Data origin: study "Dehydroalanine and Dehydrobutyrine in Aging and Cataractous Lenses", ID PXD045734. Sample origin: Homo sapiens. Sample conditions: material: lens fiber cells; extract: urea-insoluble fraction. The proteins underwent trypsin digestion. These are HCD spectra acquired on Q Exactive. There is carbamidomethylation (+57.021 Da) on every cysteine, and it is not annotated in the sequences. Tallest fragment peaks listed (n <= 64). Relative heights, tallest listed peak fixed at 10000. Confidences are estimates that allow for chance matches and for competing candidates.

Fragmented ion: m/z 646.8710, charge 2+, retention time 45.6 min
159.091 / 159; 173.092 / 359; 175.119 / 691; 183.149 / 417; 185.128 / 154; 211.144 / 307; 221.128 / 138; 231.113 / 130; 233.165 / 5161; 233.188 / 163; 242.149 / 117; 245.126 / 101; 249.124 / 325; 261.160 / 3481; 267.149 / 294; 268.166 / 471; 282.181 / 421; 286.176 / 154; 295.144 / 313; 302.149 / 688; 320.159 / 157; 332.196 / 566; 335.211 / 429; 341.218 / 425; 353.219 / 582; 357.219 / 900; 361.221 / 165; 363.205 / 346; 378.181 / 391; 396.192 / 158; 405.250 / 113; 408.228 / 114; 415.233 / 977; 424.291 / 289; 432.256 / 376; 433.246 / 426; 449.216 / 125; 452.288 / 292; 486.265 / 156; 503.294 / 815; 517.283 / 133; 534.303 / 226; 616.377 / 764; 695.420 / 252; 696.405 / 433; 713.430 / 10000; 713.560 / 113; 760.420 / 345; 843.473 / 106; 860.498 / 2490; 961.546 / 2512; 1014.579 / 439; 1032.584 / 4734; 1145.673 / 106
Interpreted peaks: 175.119 -> y1 +R, 361.221 -> y3 +VS, 432.256 -> y4 +A, 503.294 -> y5 +A, 616.377 -> y6 +L, 713.430 -> y7 +P, 357.219 -> y7^2+, 860.498 -> y8 +F, 961.546 -> y9 +T, 1032.584 -> y10 +A, 1145.673 -> y11 +L, 261.160 -> b2 +FL, 332.196 -> b3 +A, 433.246 -> b4 +T, 245.126 -> y2-NH3, 486.265 -> y5-NH3, 695.420 -> y7-H2O, 696.405 -> y7-NH3, 1014.579 -> y10-H2O, 415.233 -> b4-H2O, 843.473 -> b8-H2O, 233.165 -> a2, 405.250 -> a4, 173.092 -> internal-AT, 183.149 -> internal-PL-CO, 185.128 -> internal-LA, 211.144 -> internal-PL, 221.128 -> internal-TF-CO, 231.113 -> internal-TF-H2O, 242.149 -> internal-AAV, 249.124 -> internal-TF, 268.166 -> internal-LAT-H2O, 282.181 -> internal-PLA, 286.176 -> internal-LAT, 302.149 -> internal-ATF-H2O, 320.159 -> internal-ATF, 353.219 -> internal-PLAA, 452.288 -> internal-PLAAV
Ranked matches:
  FLATFPLAAVSR, 99%
Chemical formula: C62H97N15O15; Bond coverage: 10 of 11; Protein: Receptor-type tyrosine-protein phosphatase U (PTPRU, Q92729); Neutral mass: 1291.727 Da; Order not fixed by the main ion series: V10-S11